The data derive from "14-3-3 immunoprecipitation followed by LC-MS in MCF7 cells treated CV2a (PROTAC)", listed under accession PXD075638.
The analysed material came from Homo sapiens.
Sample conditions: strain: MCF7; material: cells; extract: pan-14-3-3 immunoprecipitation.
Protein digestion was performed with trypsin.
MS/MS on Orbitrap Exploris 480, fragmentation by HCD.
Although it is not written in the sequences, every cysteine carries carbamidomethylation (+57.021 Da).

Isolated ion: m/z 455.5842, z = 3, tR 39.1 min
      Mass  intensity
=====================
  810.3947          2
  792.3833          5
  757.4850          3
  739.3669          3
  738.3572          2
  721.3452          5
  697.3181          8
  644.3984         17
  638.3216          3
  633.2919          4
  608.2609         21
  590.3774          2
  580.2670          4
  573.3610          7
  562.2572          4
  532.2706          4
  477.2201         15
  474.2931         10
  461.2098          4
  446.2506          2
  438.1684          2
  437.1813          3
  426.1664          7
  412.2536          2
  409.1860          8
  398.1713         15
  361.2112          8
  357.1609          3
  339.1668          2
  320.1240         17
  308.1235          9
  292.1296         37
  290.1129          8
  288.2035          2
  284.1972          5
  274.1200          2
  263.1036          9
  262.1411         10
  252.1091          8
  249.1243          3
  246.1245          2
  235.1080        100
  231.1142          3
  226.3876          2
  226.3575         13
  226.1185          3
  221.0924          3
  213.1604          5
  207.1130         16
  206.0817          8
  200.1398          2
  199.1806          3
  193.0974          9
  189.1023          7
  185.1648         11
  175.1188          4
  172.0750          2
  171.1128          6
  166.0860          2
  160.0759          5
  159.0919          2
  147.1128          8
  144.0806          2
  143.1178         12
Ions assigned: y1 = 147.1128, y2 = 262.1411, y3 = 361.2112, y4 = 474.2931, y5 = 573.3610, y6 = 644.3984, y7 = 757.4850, b2 = 252.1091, b4 = 477.2201, b5 = 608.2609, b6 = 721.3452, b7 = 792.3833, a5 = 580.2670, IAV internal = 284.1972, PQM internal = 357.1609
Potential peptides:
1. NHPQMIAVLVDK | high
Molecular formula: C60H101N17O17S
Theoretical neutral mass: 1363.7282 Da
Error: +1.9 ppm
Bond coverage: 9 of 11
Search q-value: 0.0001
From protein: Nuclear cap-binding protein subunit 1 (NCBP1, Q09161)
Position in protein: 596-607
Residues whose order the peaks leave open: N1-H2, P3-Q4